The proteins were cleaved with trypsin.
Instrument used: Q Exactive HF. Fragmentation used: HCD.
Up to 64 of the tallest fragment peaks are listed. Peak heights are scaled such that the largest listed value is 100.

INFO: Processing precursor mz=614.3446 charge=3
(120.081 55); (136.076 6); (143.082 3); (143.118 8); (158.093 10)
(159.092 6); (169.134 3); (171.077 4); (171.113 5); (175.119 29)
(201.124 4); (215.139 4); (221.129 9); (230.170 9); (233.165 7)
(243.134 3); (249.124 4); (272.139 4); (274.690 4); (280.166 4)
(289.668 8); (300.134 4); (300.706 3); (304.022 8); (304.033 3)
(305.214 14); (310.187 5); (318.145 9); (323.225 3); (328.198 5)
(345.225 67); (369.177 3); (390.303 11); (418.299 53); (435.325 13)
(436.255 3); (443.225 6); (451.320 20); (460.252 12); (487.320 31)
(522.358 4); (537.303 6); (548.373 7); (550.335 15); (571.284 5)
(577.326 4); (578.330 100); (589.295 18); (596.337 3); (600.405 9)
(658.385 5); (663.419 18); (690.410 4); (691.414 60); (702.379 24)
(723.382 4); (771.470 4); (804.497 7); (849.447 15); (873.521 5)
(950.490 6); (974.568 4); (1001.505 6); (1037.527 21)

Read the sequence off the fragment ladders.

The precursor ion (m/z 614.3446, charge 3+) has a neutral mass of 1840.012 Da.

y ladder, starting at 19.018 for water plus a proton, read from the C-terminus:
y1 175.119: +156.101 = R
y3 345.225: +170.106 = maybe A + V, or G + L/I; order not shown
y4 460.252: +115.027 = D
y5 589.295: +129.043 = E
y6 702.379: +113.084 = L/I
y7 849.447: +147.068 = F
y8 950.490: +101.043 = T
y9 1037.527: +87.037 = S
Mass difference, last y ion to MH+: 803.49 = an unresolved gap

b series, reading in from the N-terminus, initial value a proton (1.007):
b1 418.299: +417.292 = L/I with the terminal +304.21
b2 578.330: +160.031 = C(+57.02)
b3 691.414: +113.084 = L/I
b4 804.497: +113.083 = L/I

These steps get as far as [+304.2071]-LC[+57.0215]LLSTFLED[gap 170.106]R, leaving the gaps open. Read L as L or I.

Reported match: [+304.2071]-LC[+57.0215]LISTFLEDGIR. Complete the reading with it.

- GI: calculated 170.106, observed 170.106
The peptide's calculated mass is 1840.009 Da.

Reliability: 99%
Fragment ions:
y(1)+ 175.119
y(3)+ 345.225
y(4)+ 460.252
y(5)+ 589.295
y(6)+ 702.379
y(7)+ 849.447
y(8)+ 950.490
y(9)+ 1037.527
b(1)+ 418.299
b(2)+ 578.330
b(3)+ 691.414
b(4)+ 804.497
y(1)-NH3+ 158.093
y(3)-NH3+ 328.198
y(4)-NH3+ 443.225
y(5)-H2O+ 571.284
b(5)-H2O+ 873.521
b(6)-H2O+ 974.568
a(1)+ 390.303
a(2)+ 550.335
a(3)+ 663.419
int(GI-CO) 143.118
int(GI) 171.113
int(IS) 201.124
int(LE-CO) 215.139
int(TF-CO) 221.129
int(LE) 243.134
int(TF) 249.124
imm F 120.081
intact tag 305.214